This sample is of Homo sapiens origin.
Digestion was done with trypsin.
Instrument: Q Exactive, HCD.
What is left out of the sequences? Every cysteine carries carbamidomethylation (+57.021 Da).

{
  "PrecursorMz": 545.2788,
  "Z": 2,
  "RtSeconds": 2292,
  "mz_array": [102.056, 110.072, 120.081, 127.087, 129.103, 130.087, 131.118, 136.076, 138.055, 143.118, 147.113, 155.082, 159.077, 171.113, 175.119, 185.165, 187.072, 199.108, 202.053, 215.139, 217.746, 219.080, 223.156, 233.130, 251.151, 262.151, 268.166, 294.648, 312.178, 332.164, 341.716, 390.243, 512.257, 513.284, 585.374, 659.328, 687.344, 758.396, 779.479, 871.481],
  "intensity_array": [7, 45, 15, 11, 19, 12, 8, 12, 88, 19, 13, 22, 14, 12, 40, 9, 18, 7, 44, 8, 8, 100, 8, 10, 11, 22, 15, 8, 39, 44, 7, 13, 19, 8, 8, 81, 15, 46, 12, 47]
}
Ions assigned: 175.12 y1 +R, 312.18 y2 +H, 512.26 y4 +AE, 659.33 y5 +F, 758.40 y6 +V, 871.48 y7 +L, 219.08 b2 +AM[+15.9949], 332.16 b3 +L, 155.08 b2-CH4SO, 268.17 b3-CH4SO, 513.28 precursor-CH4SO^2, 102.06 imm(E), 110.07 imm(H), 120.08 imm(F)
Hits: {"AM[+15.9949]LVFAEHR": "99%"}
Elemental formula: C48H76N14O13S
Share of listed intensity explained: 56%
Backbone bonds with an ion: 6 of 8
Protein: Lysosomal Pro-X carboxypeptidase (PRCP, P42785)
Position in protein: 115-123
Neutral mass: 1088.543 Da